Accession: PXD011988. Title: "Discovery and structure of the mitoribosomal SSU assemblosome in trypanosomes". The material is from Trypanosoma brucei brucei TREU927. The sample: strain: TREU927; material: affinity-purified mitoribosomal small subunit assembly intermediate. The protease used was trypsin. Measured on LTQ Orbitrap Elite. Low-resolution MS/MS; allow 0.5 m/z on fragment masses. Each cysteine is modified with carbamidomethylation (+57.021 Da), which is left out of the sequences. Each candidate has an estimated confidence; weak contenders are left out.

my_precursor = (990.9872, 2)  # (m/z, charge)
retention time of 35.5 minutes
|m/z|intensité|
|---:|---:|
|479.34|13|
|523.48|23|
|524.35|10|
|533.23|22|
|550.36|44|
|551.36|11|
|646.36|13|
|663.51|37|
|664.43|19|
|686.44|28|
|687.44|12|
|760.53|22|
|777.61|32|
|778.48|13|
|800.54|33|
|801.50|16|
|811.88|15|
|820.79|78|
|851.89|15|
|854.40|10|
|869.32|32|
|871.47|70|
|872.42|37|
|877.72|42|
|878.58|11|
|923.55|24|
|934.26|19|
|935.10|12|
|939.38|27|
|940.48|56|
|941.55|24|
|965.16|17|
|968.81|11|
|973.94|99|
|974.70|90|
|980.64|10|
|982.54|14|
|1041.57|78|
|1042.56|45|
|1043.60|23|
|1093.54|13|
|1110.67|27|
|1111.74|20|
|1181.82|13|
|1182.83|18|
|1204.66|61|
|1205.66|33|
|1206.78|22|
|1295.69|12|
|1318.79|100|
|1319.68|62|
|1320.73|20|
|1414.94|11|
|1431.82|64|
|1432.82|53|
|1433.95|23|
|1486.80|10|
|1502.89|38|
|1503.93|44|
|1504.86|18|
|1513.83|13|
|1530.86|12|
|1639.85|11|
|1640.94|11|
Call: NLNHALNYGIANYAYNR, 99%
Monoisotopic mass: 1979.9602 Da
Error: -0.2 ppm
Share of listed intensity explained: 71%
Bonds covered: 12 of 16
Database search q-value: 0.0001
Taxon: Trypanosoma brucei
Observed mass: 1979.960 Da
Residues whose order the peaks leave open: G9-I10, A14-R17
Assigned peaks: y4 = 523.48; y5 = 686.44; y6 = 800.54; y7 = 871.47; y9 = 1041.57; y10 = 1204.66; y11 = 1318.79; y12 = 1431.82; y13 = 1502.89; y14 = 1639.85; y14++ = 820.79; y15++ = 877.72; y16++ = 934.26; b4 = 479.34; b5 = 550.36; b6 = 663.51; b7 = 777.61; b8 = 940.48; b10 = 1110.67; b11 = 1181.82; b12 = 1295.69; y7-NH3 = 854.40; b6-NH3 = 646.36; b7-NH3 = 760.53; b8-NH3 = 923.55; b9-NH3 = 980.64; y4 isotope = 524.35; b5 isotope = 551.36; b6 isotope = 664.43; y5 isotope = 687.44; b7 isotope = 778.48; y6 isotope = 801.50; y7 isotope = 872.42; b8 isotope = 941.55; y9 isotope = 1042.56; b10 isotope = 1111.74; y10 isotope = 1205.66; y11 isotope = 1319.68; y12 isotope = 1432.82; y13 isotope = 1503.93; y14 isotope = 1640.94